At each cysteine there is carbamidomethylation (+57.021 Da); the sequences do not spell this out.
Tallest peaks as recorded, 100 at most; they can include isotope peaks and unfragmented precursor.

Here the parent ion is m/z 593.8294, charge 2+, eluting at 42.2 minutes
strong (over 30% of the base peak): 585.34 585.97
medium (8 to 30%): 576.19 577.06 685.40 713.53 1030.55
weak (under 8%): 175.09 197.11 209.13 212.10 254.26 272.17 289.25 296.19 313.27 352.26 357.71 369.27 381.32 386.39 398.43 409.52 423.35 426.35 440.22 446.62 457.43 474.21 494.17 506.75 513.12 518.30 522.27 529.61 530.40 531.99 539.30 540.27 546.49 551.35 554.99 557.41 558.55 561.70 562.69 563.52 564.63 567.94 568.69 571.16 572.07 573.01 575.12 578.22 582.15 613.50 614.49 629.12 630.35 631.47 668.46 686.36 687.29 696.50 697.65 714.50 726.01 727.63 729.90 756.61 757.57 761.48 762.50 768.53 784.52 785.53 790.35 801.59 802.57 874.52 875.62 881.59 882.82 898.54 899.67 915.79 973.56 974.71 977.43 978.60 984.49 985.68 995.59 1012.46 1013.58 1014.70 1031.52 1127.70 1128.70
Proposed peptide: RGVIMGVANNR [confident]
Modified residues: none; Formula: C48H87N19O14S; Calculated mass: 1185.6401 Da; Precursor error: +3.5 ppm; Intensity explained: 29%; Protein match: Enoyl-[acyl-carrier-protein] reductase [NADH] (fabI, A0A4R0BI74); Protein positions: 12-22; Observed mass: 1185.644 Da
Labelled peaks: 398.43 a4 | 426.35 b4 | 557.41 b5 | 558.55 b5+i | 614.49 b6 | 630.35 y6 | 631.47 y6+i | 685.40 a7 | 696.50 b7-NH3 | 697.65 b7-NH3+i | 713.53 b7 | 714.50 b7+i | 756.61 a8 | 761.48 y7 | 762.50 y7+i | 784.52 b8 | 785.53 b8+i | 874.52 y8 | 875.62 y8+i | 898.54 b9 | 899.67 b9+i | 973.56 y9 | 974.71 y9+i | 995.59 b10-NH3 | 1013.58 y10-NH3 | 1014.70 y10-NH3+i | 1030.55 y10 | 1031.52 y10+i

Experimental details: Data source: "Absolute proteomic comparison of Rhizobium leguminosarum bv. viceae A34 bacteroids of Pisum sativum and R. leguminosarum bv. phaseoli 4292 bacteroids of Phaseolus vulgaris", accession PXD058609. Conditions of this sample: material: root nodule bacteroids. Proteins were proteolysed with trypsin. How were the spectra acquired? On LTQ Orbitrap, using CID. Fragments were measured at unit resolution, so match them within 0.5 m/z.